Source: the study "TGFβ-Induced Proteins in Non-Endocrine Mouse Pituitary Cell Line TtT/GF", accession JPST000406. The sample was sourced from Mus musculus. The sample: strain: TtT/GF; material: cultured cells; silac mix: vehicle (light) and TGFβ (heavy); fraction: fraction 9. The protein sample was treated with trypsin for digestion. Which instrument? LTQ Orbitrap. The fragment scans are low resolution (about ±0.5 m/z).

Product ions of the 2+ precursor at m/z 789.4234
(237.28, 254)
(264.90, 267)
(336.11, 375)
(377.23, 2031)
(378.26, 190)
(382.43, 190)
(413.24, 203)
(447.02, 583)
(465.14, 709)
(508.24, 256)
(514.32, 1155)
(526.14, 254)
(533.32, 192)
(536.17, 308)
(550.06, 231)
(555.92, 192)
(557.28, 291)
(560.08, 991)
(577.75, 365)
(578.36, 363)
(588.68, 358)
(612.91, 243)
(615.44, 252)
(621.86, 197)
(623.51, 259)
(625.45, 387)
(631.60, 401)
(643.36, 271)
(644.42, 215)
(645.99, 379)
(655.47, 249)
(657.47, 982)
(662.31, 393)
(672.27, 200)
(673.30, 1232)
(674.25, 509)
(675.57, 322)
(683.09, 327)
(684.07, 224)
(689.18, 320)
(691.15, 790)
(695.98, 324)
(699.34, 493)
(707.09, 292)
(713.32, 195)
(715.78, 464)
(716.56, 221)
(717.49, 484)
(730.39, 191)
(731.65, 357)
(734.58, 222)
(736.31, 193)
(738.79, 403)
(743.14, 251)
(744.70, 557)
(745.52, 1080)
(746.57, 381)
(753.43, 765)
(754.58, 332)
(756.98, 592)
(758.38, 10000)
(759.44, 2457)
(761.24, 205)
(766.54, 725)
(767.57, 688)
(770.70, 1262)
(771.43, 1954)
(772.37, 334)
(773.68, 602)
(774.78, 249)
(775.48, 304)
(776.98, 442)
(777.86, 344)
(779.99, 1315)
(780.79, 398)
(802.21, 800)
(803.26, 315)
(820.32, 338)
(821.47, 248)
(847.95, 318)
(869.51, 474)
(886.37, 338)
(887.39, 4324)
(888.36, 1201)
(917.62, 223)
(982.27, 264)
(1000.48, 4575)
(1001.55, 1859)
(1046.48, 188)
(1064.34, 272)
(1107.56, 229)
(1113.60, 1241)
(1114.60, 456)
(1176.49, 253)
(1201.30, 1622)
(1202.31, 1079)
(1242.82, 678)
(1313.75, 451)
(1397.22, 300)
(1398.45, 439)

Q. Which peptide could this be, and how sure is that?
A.
#1 TYAEILEPFHPVR[+6.0201] [99%]

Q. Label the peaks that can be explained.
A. {"336.11": "b3", "377.23": "y3", "378.26": "y3+i", "465.14": "b4", "514.32": "y4", "557.28": "y9^2", "560.08": "b5-18", "578.36": "b5", "643.36": "y5-18", "657.47": "y11^2", "673.30": "b6-18", "674.25": "b6-18+i", "758.38": "y6", "759.44": "y6+i", "820.32": "b7", "869.51": "y7-18", "887.39": "y7", "888.36": "y7+i", "1000.48": "y8", "1001.55": "y8+i", "1046.48": "b9-18", "1113.60": "y9", "1114.60": "y9+i", "1313.75": "y11"}